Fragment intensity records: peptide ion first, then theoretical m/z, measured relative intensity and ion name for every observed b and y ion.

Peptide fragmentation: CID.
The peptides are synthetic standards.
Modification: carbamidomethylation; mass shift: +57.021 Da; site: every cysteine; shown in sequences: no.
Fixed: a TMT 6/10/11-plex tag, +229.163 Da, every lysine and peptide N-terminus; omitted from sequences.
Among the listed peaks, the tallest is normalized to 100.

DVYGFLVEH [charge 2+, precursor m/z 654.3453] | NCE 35
1. 249.140:22 = y4++
2. 285.119:20 = y2
3. 345.197:6 = b1
4. 384.188:12 = y3
5. 444.266:6 = b2
6. 482.250:2 = y8++
7. 497.272:7 = y4
8. 607.329:9 = b3
9. 644.340:1 = y5
10. 664.350:12 = b4
11. 701.362:3 = y6
12. 811.419:49 = b5
13. 864.425:3 = y7
14. 924.503:72 = b6
15. 963.493:3 = y8
16. 1023.571:76 = b7
17. 1152.614:100 = b8

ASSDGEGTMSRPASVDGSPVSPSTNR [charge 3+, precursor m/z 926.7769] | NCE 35
1. 301.207:1 = b1
2. 388.239:1 = b2
3. 475.271:1 = b3
4. 574.294:4 = y5
5. 590.298:25 = b4
6. 647.320:1 = b5
7. 654.806:8 = b11++
8. 661.326:2 = y6
9. 776.362:9 = b6
10. 782.367:2 = b14++
11. 831.901:3 = b15++
12. 833.384:2 = b7
13. 857.448:6 = y8
14. 889.415:100 = b16++
15. 917.926:2 = b17++
16. 934.432:2 = b8
17. 944.480:1 = y9
18. 961.442:6 = b18++
19. 1001.501:70 = y10
20. 1059.502:6 = b20++
21. 1065.472:2 = b9
22. 1066.505:1 = y21++
23. 1095.016:44 = y22++
24. 1103.018:5 = b21++
25. 1116.528:4 = y11
26. 1152.504:3 = b10
27. 1195.061:1 = b23++
28. 1196.046:3 = y24++
29. 1215.596:1 = y12
30. 1239.562:8 = y25++
31. 1302.628:6 = y13
32. 1470.718:7 = y15

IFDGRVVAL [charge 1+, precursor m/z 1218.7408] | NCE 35
1. 490.323:2 = b2
2. 557.377:1 = y5
3. 605.350:17 = b3
4. 614.398:100 = y6
5. 662.371:2 = b4
6. 729.425:3 = y7
7. 818.472:13 = b5
8. 876.494:3 = y8
9. 917.541:4 = b6
10. 1016.609:7 = b7
11. 1087.646:21 = b8